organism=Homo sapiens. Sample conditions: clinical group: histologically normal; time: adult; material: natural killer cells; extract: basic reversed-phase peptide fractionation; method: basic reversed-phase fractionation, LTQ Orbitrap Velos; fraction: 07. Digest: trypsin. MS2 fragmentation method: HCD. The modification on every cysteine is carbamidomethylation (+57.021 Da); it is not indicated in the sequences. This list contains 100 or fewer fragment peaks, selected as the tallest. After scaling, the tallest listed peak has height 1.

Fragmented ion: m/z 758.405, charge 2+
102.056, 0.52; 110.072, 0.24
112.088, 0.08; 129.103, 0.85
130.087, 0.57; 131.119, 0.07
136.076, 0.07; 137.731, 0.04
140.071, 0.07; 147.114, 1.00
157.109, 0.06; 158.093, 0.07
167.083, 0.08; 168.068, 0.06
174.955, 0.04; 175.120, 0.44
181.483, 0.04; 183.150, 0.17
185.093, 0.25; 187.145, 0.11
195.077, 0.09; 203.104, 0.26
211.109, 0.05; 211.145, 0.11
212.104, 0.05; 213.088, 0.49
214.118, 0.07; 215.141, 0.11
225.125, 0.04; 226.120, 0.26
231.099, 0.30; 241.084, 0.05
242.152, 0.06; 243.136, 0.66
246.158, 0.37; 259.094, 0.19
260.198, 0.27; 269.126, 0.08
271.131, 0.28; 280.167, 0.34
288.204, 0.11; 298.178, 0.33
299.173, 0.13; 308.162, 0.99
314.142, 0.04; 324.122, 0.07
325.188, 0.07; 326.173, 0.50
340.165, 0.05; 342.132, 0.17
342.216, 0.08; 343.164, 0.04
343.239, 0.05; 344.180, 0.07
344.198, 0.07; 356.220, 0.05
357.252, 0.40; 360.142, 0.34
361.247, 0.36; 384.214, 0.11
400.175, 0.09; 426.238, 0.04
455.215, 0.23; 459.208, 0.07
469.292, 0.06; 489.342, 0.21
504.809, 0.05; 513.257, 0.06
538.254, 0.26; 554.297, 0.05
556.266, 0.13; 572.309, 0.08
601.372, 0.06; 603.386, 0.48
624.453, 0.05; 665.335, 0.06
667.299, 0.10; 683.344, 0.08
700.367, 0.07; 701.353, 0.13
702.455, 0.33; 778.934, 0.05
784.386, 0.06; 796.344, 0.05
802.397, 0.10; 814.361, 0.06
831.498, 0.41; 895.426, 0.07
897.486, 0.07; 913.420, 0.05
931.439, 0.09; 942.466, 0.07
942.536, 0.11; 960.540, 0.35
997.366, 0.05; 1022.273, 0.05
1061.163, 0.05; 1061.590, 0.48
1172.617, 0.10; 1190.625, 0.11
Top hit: (pyro)-QTIETEEVNKTLK (confidence 99%)
Modified residues: cyclisation to pyroglutamate on the N-terminus
Chemical formula: C65H110N16O25
Calculated mass: 1514.7828 Da
Bond coverage: 11 of 12
Measured neutral mass: 1514.795 Da
Fragment annotation: imm. E = 102.056 | y1-H2O = 129.103 | y1-NH3 = 130.087 | y1 = 147.114 | a2 = 185.093 | TI-CO internal = 187.145 | b2-H2O = 195.077 | ET-CO internal = 203.104 | b2 = 213.088 | VN internal = 214.118 | TI internal = 215.141 | IE-H2O internal = 225.125 | ET internal = 231.099 | EE-H2O internal = 241.084 | IE internal = 243.136 | EE internal = 259.094 | y2 = 260.198 | a3 = 298.178 | b3-H2O = 308.162 | b3 = 326.173 | ETE-H2O internal = 342.132 | VNK internal = 342.216 | EVN internal = 343.164 | y3-H2O = 343.239 | ETE internal = 360.142 | y3 = 361.247 | b4 = 455.215 | TEEV internal = 459.208 | y4 = 489.342 | b5-H2O = 538.254 | b5 = 556.266 | y5 = 603.386 | b6-H2O = 667.299 | y6 = 702.455 | b7-H2O = 796.344 | y7 = 831.498 | b8 = 913.420 | y8-H2O = 942.536 | y8 = 960.540 | y9 = 1061.590 | y10-H2O = 1172.617 | y10 = 1190.625